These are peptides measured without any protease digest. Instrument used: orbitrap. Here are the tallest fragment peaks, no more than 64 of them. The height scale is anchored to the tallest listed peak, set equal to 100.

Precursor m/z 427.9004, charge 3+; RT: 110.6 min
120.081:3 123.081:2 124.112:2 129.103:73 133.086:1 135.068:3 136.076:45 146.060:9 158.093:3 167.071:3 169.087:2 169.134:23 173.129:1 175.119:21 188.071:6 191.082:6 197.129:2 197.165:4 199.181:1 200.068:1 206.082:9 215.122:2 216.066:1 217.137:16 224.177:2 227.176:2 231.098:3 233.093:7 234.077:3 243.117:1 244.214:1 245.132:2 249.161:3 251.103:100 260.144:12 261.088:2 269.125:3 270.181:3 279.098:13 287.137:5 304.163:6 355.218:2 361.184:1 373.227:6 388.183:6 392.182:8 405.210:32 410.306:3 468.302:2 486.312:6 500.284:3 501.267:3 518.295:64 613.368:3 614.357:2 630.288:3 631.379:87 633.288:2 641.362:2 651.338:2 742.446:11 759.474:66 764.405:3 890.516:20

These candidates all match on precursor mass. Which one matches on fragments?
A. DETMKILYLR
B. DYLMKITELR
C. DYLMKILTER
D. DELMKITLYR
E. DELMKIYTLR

DYLMKILTER, option C.

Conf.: 99%
Peaks accounted for: imm. Y at 136.076, y1-17 at 158.093, y1 at 175.119, internal-IL-28 at 199.181, internal-LM-28 at 217.137, internal-IL at 227.176, internal-TE at 231.098, internal-LM at 245.132, a2 at 251.103, internal-MK at 260.144, b2-18 at 261.088, b2 at 279.098, y2-17 at 287.137, y2 at 304.163, internal-LMK at 373.227, y3-17 at 388.183, b3 at 392.182, y3 at 405.210, internal-LMKI at 486.312, y4-18 at 500.284, y4-17 at 501.267, y4 at 518.295, y5-18 at 613.368, y5-17 at 614.357, y5 at 631.379, y6-17 at 742.446, y6 at 759.474, b6 at 764.405, y7 at 890.516